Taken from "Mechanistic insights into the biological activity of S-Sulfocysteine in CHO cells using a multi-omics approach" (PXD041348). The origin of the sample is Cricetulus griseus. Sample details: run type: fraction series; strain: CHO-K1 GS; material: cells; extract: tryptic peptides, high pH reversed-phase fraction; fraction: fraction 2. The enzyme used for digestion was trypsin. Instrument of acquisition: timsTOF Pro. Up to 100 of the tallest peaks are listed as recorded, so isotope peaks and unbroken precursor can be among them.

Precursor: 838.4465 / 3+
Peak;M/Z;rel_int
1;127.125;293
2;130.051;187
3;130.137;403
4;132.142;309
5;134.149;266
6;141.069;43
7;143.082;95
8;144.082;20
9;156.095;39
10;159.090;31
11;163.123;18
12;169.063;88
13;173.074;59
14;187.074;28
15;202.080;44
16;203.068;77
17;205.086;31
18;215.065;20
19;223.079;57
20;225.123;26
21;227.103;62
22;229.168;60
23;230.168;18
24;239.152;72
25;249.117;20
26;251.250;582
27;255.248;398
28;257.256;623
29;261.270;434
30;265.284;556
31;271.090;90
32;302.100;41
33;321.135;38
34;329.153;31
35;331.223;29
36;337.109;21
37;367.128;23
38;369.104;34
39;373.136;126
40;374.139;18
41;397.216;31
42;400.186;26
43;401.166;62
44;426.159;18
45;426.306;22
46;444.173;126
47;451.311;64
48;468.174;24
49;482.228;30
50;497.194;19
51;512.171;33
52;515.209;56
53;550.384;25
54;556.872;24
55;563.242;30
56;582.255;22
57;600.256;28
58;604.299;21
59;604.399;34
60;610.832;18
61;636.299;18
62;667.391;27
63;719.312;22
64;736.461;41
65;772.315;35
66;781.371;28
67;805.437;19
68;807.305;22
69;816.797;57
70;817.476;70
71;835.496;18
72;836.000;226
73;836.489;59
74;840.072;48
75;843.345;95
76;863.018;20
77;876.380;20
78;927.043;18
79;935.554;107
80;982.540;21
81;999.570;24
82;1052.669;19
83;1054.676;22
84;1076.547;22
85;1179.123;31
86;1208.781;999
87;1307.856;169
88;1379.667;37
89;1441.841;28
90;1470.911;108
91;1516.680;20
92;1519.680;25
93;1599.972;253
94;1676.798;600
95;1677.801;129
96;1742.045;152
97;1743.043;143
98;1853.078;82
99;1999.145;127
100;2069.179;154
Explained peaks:
ion	m/z
y1+	451.311
y2+	550.384
y5+	1208.781
y6+	1307.856
y7+	1470.911
y8+	1599.972
y9++	836.000
y10+	1742.045
y11++	935.554
y12+	1999.145
b2+	187.074
b3+	302.100
b4+	373.136
b5+	444.173
b6+	515.209
b8+	772.315
b9+	843.345
y10-NH3++	863.018
y11-NH3+	1853.078
y11-NH3++	927.043
b2-H2O+	169.063
b5-H2O+	426.159
b6-H2O+	497.194
internal AAEQ	400.186
reporter ion	127.125
reporter ion	130.137
reporter ion	132.142
reporter ion	134.149
b4+ M+1	374.139
y10+ M+1	1743.043
Putative IDs:
1) [+42.0106]-SGDAAAEQAAEYVPEK[+304.2071]VK[+304.2071] | very high
Calculated mass: 2512.3306 Da; Explained intensity: 43%; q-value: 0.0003; Protein match: Cleavage stimulation factor subunit 3 (Cstf3, G3GYX4); Species: Cricetulus griseus; Observed mass: 2512.318 Da; Residues the ladder does not order: S1-G2, P14-K16